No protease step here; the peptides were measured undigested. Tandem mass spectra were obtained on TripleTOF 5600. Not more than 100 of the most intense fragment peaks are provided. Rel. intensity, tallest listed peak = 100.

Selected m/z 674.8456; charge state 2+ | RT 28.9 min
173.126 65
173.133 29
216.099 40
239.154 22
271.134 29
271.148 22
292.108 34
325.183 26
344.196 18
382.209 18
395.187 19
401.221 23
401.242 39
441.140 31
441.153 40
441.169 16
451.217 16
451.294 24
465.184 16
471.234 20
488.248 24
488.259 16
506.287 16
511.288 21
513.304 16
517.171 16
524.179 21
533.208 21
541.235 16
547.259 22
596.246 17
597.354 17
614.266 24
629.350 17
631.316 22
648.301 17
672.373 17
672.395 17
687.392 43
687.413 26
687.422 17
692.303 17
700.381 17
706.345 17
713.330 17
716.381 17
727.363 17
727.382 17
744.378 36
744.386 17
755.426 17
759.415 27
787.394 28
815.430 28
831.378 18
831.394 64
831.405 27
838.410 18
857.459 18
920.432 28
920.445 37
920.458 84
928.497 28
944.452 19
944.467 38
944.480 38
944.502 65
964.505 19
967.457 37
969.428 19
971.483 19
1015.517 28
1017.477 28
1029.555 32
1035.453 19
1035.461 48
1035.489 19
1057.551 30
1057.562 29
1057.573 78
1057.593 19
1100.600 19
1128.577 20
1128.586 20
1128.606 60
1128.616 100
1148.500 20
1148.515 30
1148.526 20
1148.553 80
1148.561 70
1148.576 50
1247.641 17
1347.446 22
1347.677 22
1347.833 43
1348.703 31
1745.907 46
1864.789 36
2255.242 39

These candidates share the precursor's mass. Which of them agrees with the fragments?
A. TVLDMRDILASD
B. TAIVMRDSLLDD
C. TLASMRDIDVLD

A
For the b and y ions, the match counts are 9 for A, 3 for B and 1 for C.

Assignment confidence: confident
Marked peaks: 920.445 = y8, 1035.489 = y9, 1148.561 = y10, 1247.641 = y11, 716.381 = b6, 831.405 = b7, 944.480 = b8, 1057.573 = b9, 1128.606 = b10, 1017.477 = y9-H2O, 173.126 = a2